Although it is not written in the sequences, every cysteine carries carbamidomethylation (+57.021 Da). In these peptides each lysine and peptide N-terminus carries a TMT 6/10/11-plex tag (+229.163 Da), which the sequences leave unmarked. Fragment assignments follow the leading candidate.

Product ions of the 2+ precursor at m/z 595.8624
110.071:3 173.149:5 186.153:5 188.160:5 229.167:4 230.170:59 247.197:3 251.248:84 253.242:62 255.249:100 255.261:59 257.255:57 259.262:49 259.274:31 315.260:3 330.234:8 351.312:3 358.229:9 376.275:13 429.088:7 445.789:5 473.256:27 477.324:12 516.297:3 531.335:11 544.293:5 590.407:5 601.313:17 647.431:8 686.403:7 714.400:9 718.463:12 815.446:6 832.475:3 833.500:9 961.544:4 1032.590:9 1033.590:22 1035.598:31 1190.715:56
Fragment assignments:
m/z 376.275: y1 +K
m/z 477.324: y2 +T
m/z 590.407: y3 +L
m/z 647.431: y4 +G
m/z 718.463: y5 +A
m/z 833.500: y6 +D
m/z 358.229: b1 +Q
m/z 473.256: b2 +D
m/z 544.293: b3 +A
m/z 601.313: b4 +G
m/z 714.400: b5 +L
m/z 815.446: b6 +T
m/z 330.234: a1
m/z 516.297: a3
m/z 686.403: a5
m/z 1190.715: parent
m/z 230.170: whole tag
Sequence: QDAGLTK [99%]
Modified residues: only the fixed ones; Formula: C46[13C]8H93N11[15N]2O16; Calculated mass: 1189.7072 Da; Precursor mass error: +2.5 ppm; Intensity explained: 32%; Cleavages seen: 6 of 6; Neutral mass: 1189.710 Da; Stretches of unproven order: none

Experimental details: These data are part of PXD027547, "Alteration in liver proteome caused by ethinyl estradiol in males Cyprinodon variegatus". The sample is from Cyprinodon variegatus. Proteins were cut into peptides with trypsin. MS instrument: LTQ Orbitrap Elite.